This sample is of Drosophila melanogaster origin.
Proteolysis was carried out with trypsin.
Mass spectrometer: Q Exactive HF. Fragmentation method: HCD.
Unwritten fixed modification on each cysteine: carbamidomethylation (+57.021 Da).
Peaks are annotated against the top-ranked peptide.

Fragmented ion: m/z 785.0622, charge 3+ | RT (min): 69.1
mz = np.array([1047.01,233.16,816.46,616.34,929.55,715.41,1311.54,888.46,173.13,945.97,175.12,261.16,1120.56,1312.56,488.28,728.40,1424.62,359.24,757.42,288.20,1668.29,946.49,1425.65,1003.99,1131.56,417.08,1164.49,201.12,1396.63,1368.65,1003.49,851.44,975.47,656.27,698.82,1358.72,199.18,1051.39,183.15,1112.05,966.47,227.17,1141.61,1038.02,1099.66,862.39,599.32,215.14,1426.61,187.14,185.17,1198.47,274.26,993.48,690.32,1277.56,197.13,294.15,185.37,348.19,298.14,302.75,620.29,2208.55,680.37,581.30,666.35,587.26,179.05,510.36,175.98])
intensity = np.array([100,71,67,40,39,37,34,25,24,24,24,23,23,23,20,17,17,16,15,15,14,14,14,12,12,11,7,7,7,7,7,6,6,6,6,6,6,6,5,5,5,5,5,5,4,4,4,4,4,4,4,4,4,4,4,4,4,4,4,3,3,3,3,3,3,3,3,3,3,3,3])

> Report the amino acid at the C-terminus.
Arginine, symbol R.

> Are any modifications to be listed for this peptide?
No, nothing to report.

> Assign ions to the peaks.
y18++ at 1047.01; a2 at 233.16; y7 at 816.46; y5 at 616.34; y8 at 929.55; y6 at 715.41; b11 at 1311.54; y15++ at 888.46; int. TV-CO at 173.13; y16++ at 945.97; y1 at 175.12; b2 at 261.16; y19++ at 1120.56; y4 at 488.28; b12 at 1424.62; y3 at 359.24; y13++ at 757.42; y2 at 288.20; y17++ isotope at 1003.99; int. TV at 201.12; a12 at 1396.63; y17++ at 1003.49; b11++ at 656.27; int. IL-CO at 199.18; y19-NH3++ at 1112.05; int. IL at 227.17; y18-H2O++ at 1038.02; y10 at 1099.66; y5-NH3 at 599.32; int. LT at 215.14; int. LT-CO at 187.14; int. LT-H2O at 197.13; b3 at 348.19

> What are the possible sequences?
LFSDDFDREEGILTVQEAIR
Certainty: 99%
Other possibilities: none in contention

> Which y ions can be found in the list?
y1, y2, y3, y4, y5, y6, y7, y8, y10, y13, y15, y16, y17, y18 and y19.

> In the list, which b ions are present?
b2, b3, b11 and b12.

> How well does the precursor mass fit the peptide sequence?
The theoretical value, m/z 785.0605, yields a relative error of +2.1 ppm.

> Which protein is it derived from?
GH17980p (Dmel\CG3397, Q9VGF1), residues 47 to 66.